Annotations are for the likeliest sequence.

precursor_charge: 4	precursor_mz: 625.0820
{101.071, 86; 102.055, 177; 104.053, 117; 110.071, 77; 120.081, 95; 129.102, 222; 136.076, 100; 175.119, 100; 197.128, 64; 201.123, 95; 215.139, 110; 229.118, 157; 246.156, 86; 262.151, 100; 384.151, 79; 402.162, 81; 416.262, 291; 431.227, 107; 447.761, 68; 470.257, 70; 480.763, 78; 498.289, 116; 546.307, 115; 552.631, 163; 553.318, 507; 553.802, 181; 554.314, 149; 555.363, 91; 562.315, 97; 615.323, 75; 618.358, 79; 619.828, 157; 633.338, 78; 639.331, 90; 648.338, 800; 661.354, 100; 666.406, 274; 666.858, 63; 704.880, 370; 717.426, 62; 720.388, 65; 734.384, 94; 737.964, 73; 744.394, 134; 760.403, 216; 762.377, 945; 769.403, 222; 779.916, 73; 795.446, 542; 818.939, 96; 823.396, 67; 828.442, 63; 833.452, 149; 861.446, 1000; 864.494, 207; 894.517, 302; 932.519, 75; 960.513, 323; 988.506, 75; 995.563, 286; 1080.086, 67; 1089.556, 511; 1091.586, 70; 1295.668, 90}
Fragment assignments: 175.12 is y1, 246.16 is y2, 416.26 is y4, 553.32 is y5, 666.41 is y6, 795.45 is y7, 894.52 is y8, 447.76 is y8++, 995.56 is y9, 498.29 is y9++, 562.32 is y10++, 619.83 is y11++, 1295.67 is y12, 648.34 is y12++, 704.88 is y13++, 470.26 is y13+++, 769.40 is y14++, 818.94 is y15++, 546.31 is b4, 633.34 is b5, 762.38 is b6, 861.45 is b7, 431.23 is b7++, 960.51 is b8, 480.76 is b8++, 1089.56 is b9, 553.80 is y10-NH3++, 639.33 is y12-H2O++, 760.40 is y14-H2O++, 615.32 is b5-H2O, 734.38 is a6, 833.45 is a7, 932.52 is a8, 201.12 is internal TV, 229.12 is internal EV, 402.16 is internal GDQT, 101.07 is Q immonium, 102.06 is E immonium, 110.07 is H immonium, 120.08 is F immonium
Plausible peptides:
* RLFESEVVEIGDQTVEIHGIAR, probability 99%
PTMs: none
Monoisotopic mass: 2496.2973 Da
Share of listed intensity explained: 79%
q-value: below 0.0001
Species: Akkermansia muciniphila
Measured neutral mass: 2496.299 Da
Order not shown by the fragments: R1-E4, G19-I20

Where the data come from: The sample derives from Akkermansia muciniphila ATCC BAA-835. Digestion protease: trypsin. These are HCD spectra acquired on Orbitrap Exploris 480.